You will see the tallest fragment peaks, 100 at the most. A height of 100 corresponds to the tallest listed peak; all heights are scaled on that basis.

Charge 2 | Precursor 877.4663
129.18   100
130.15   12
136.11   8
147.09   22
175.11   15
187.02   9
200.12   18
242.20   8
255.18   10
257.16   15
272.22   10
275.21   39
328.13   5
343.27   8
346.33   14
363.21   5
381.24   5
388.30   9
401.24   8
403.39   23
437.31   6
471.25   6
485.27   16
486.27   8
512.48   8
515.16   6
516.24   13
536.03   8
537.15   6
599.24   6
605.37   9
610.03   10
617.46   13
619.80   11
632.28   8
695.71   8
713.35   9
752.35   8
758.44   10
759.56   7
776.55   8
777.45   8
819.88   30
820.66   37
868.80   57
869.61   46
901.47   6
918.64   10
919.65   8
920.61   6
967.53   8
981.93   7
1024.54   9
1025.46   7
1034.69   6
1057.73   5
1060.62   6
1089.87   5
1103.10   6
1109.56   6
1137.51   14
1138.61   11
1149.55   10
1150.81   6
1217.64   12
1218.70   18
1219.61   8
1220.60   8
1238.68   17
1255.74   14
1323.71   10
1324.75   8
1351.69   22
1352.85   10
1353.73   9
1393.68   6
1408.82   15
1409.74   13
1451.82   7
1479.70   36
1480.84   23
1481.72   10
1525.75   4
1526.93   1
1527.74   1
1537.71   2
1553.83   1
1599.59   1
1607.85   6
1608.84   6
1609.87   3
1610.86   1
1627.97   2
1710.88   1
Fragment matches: 147.09 y1 +K, 275.21 y2 +K, 346.33 y3 +A, 403.39 y4 +G, 516.24 y5 +L, 617.46 y6 +T, 901.47 y9 +NGL, 1149.55 y11 +FT, 819.88 y15^2+, 272.22 b2 +DR, 401.24 b3 +E, 605.37 b5 +GF, 752.35 b6 +F, 967.53 b8 +TN, 1024.54 b9 +G, 1137.51 b10 +L, 1238.68 b11 +T, 619.80 b11^2+, 1351.69 b12 +L, 1408.82 b13 +G, 1479.70 b14 +A, 1607.85 b15 +K, 129.18 y1-H2O, 257.16 y2-H2O, 328.13 y3-H2O, 713.35 y7-NH3, 255.18 b2-NH3, 1220.60 b11-H2O, 1109.56 a10, 1323.71 a12, 1451.82 a14, 868.80 parent-H2O^2+, 1025.46 b9 M+1, 1138.61 b10 M+1, 1352.85 b12 M+1, 1409.74 b13 M+1, 1480.84 b14 M+1, 1608.84 b15 M+1
Matches: {"DREGFFTNGLTLGAKK": "99%"}
Modifications: none | Formula: C78H124N22O24 | Precursor error: +1.2 ppm | Bond coverage: 14 of 15 | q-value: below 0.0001 | Protein: Profilin-2 (PFN2, P35080) | Stretches of unproven order: G4-F5

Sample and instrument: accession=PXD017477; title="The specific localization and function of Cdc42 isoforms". The sample derives from Homo sapiens. Sample conditions: strain: HEK; material: cell lysate; extract: GFP-Trap immunoprecipitation, on-bead trypsin/LysC digest; time: 2 days after transfection. Proteins were cut into peptides with trypsin. Peptides were fragmented with HCD and the spectra were recorded on Orbitrap Fusion. Fragment m/z values are accurate only to about 0.5.